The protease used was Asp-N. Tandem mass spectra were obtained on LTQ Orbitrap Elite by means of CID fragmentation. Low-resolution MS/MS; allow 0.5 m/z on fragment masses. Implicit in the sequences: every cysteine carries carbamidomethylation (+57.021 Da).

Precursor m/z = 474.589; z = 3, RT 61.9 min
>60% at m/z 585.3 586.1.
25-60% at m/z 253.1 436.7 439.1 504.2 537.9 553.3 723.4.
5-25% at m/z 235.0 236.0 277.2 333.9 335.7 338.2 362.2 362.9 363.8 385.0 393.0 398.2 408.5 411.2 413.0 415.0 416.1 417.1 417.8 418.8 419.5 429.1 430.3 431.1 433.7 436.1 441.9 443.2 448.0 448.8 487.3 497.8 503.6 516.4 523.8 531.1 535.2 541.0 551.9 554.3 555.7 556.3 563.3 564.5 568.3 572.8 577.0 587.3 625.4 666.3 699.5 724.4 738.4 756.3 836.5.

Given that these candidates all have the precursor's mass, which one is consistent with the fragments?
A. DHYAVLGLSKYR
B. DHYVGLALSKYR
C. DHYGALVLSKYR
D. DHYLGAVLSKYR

Answer: A

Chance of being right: 99%
What each peak is: 338.2 y2, 553.3 y4, 277.2 y4++, 666.3 y5, 723.4 y6, 836.5 y7, 418.8 y7++, 504.2 y9++, 585.3 y10++, 436.7 y11+++, 253.1 b2, 416.1 b3, 487.3 b4, 699.5 b6, 756.3 b7, 535.2 y4-H2O, 235.0 b2-H2O, 398.2 b3-H2O, 568.3 b5-H2O, 738.4 b7-H2O, 362.2 y6++ or b10+++, 554.3 y4 isotope, 724.4 y6 isotope